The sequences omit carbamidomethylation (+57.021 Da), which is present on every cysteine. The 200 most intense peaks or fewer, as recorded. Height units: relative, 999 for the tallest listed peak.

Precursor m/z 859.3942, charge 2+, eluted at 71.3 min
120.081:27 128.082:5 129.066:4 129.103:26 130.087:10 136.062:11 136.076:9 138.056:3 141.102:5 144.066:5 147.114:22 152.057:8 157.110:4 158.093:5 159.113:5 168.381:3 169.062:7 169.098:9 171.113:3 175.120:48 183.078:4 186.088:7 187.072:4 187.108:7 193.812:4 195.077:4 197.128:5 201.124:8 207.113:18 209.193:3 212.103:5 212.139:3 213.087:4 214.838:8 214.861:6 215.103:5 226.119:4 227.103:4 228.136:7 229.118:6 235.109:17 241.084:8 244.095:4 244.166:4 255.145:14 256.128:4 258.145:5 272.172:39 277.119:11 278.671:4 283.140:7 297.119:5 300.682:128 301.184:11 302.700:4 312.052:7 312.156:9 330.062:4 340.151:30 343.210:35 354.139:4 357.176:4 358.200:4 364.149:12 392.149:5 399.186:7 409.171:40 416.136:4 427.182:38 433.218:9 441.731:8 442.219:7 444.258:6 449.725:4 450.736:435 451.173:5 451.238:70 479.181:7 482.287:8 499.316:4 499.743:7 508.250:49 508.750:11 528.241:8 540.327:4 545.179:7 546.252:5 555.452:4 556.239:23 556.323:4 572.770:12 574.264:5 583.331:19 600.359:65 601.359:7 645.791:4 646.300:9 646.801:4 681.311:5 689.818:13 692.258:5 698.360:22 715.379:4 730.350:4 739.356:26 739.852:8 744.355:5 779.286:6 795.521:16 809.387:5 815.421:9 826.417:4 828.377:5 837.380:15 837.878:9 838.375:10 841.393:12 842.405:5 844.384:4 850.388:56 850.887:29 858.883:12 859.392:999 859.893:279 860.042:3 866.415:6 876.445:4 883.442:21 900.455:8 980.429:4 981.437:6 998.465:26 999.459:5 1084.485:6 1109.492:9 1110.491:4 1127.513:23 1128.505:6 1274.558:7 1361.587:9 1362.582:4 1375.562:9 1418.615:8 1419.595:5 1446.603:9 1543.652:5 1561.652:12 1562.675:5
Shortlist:
* [Gln->pyro-Glu]-QEVSFEDGQDTRAPR - very high
Modifications: cyclisation to pyroglutamate on the N-terminus; Molecular formula: C71H108N22O28; Matched intensity: 81%; Bonds covered: 12 of 14; Protein match: Hyaluronan/mRNA-binding protein domain-containing protein (vig-1, H2KYR1); Residues the ladder does not order: Q1-E2, G8-Q9
Identified fragments: 175.120 is y1, 272.172 is y2, 343.210 is y3, 499.316 is y4, 600.359 is y5, 715.379 is y6, 900.455 is y8, 450.736 is y8²⁺, 508.250 is y9²⁺, 572.770 is y10²⁺, 646.300 is y11²⁺, 689.818 is y12²⁺, 739.356 is y13²⁺, 241.084 is b2, 340.151 is b3, 427.182 is b4, 1375.562 is b12, 1446.603 is b13, 1543.652 is b14, 157.110 is y1-H2O, 158.093 is y1-NH3, 255.145 is y2-NH3, 482.287 is y4-NH3, 583.331 is y5-NH3, 698.360 is y6-NH3, 826.417 is y7-NH3, 883.442 is y8-NH3, 441.731 is y8-H2O²⁺, 442.219 is y8-NH3²⁺, 998.465 is y9-NH3, 499.743 is y9-NH3²⁺, 1127.513 is y10-NH3, 1274.558 is y11-NH3, 1361.587 is y12-NH3, 681.311 is y12-NH3²⁺, 730.350 is y13-H2O²⁺, 409.171 is b4-H2O, 556.239 is b5-H2O, 213.087 is a2, 312.156 is a3, 399.186 is a4, 1418.615 is a13, 850.388 is prec-H2O²⁺, 859.392 is prec²⁺, 141.102 is internal AP-CO, 159.113 is internal VS-CO, 169.098 is internal AP, 186.088 is internal GQ, 187.108 is internal VS, 201.124 is internal EV-CO, 207.113 is internal SF-CO, 229.118 is internal EV, 235.109 is internal SF, 244.095 is internal QD, 277.119 is internal FE, 364.149 is internal SFE, 479.181 is internal SFED, 120.081 is immonium F, 451.238 is y8²⁺ isotope, 508.750 is y9²⁺ isotope, 601.359 is y5 isotope, 646.801 is y11²⁺ isotope, 739.852 is y13²⁺ isotope, 850.887 is prec-H2O²⁺ isotope, 859.893 is prec²⁺ isotope, 1362.582 is y12-NH3 isotope

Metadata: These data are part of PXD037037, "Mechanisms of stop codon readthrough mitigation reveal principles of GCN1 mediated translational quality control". Organisms in this study: Caenorhabditis elegans and Homo sapiens. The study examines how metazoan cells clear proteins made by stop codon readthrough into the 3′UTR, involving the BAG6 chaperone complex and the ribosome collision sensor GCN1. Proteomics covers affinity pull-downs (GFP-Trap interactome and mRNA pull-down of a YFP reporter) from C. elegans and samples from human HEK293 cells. The digesting enzyme was trypsin. Tandem mass spectra were obtained on Q Exactive HF by means of HCD fragmentation.